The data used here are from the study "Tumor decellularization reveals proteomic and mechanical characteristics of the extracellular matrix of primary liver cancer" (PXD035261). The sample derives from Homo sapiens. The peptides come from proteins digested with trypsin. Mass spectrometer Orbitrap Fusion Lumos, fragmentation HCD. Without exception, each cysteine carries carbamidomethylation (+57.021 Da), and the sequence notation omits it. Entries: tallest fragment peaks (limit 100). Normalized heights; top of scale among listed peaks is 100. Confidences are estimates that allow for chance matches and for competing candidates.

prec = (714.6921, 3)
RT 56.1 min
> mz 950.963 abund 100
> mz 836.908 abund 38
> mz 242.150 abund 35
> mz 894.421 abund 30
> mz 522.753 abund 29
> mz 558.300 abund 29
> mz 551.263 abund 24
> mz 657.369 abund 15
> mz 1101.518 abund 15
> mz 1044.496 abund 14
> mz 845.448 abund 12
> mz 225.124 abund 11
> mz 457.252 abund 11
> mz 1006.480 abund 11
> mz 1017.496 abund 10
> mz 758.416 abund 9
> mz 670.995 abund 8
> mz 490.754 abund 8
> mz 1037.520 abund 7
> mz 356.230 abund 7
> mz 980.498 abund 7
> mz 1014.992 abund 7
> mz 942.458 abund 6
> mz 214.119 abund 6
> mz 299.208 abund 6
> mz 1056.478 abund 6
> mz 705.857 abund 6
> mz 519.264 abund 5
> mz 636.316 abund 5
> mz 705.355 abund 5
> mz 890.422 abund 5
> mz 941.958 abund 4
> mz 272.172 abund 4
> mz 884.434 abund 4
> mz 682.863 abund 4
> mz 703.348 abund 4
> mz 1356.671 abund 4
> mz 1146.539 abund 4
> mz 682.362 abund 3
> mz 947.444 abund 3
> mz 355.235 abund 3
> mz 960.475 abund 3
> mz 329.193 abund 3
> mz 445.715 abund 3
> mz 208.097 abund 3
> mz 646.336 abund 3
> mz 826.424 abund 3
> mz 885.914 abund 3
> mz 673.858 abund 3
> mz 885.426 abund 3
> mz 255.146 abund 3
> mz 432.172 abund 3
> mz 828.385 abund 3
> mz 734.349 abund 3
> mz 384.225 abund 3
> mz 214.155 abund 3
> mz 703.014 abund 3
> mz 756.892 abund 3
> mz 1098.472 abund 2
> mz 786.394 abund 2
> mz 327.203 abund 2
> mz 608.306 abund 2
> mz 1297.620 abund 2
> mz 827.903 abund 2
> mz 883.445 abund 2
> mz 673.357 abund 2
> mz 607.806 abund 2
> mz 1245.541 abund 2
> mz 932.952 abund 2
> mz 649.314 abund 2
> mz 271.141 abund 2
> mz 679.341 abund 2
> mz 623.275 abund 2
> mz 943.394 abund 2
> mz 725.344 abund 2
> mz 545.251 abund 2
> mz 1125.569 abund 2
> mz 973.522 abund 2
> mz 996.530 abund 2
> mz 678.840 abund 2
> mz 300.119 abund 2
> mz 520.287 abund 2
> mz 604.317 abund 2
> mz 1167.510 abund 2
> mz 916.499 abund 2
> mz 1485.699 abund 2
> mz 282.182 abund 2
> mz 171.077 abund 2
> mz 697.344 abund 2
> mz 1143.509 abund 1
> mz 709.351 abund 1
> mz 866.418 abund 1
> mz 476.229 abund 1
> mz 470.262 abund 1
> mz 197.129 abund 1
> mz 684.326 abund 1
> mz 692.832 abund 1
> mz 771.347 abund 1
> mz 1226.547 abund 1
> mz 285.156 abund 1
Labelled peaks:
y2 +PR	272.172
y4 +GQ	457.252
y5 +T	558.300
y6 +V	657.369
y7 +T	758.416
y8 +S	845.448
y9 +N(+0.98)	960.475
y10 +G	1017.496
y11 +E	1146.539
y13 +PL	1356.671
y13 2+	678.840
y14 2+ +R	756.892
y15 2+ +C	836.908
y16 2+ +D	894.421
y17 2+ +L	950.963
y18 2+ +Q	1014.992
b2 +LQ	242.150
b3 +L	355.235
b4 +D	470.262
b6 +CR	786.394
b7 +P	883.445
b8 +L	996.530
b9 +E	1125.569
b11 +GN(+0.98)	1297.620
b11 2+	649.314
b12 2+ +S	692.832
b13 +T	1485.699
y2-NH3	255.146
y5-NH3 2+	271.141
y9-H2O	942.458
y15-H2O 2+	827.903
y16-NH3 2+	885.914
y17-H2O 2+	941.958
y18-NH3 2+	1006.480
b2-NH3	225.124
b7-NH3	866.418
b13-H2O 2+	734.349
a2	214.155
internal LDCR	545.251
y13 2+ 13C	679.341
Candidates, best first:
- LQLDCRPLEGN(+0.98)STVTGQPR - 99%
Molecular formula: C88H148N28O32S
Theoretical neutral mass: 2141.0535 Da
Intensity explained: 60%
Backbone bonds with an ion: 16 of 18
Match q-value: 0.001
Organism: Homo sapiens
Neutral mass: 2141.054 Da
Residues the ladder does not order: G16-Q17, P18-R19